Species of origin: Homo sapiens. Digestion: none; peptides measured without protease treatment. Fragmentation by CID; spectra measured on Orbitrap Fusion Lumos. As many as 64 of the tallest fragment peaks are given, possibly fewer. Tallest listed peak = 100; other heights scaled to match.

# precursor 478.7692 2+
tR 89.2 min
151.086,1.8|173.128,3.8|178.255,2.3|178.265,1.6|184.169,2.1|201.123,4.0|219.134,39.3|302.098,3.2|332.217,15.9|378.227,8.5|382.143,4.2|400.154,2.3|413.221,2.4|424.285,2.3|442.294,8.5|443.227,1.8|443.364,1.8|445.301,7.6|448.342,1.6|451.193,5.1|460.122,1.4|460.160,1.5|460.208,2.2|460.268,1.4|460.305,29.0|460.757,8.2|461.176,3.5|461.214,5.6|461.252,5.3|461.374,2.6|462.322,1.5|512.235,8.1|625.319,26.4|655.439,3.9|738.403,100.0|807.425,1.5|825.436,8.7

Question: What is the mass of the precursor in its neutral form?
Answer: Computed: 955.524 Da. Method: (m/z − 1.00728) × 2.

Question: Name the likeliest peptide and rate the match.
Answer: DADPILISL
Confidence: high, 98%

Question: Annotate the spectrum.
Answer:
m/z 219.134: y_2+
m/z 332.217: y_3+
m/z 445.301: y_4+
m/z 655.439: y_6+
m/z 302.098: b_3+
m/z 512.235: b_5+
m/z 625.319: b_6+
m/z 738.403: b_7+
m/z 825.436: b_8+
m/z 201.123: y_2-H2O+
m/z 807.425: b_8-H2O+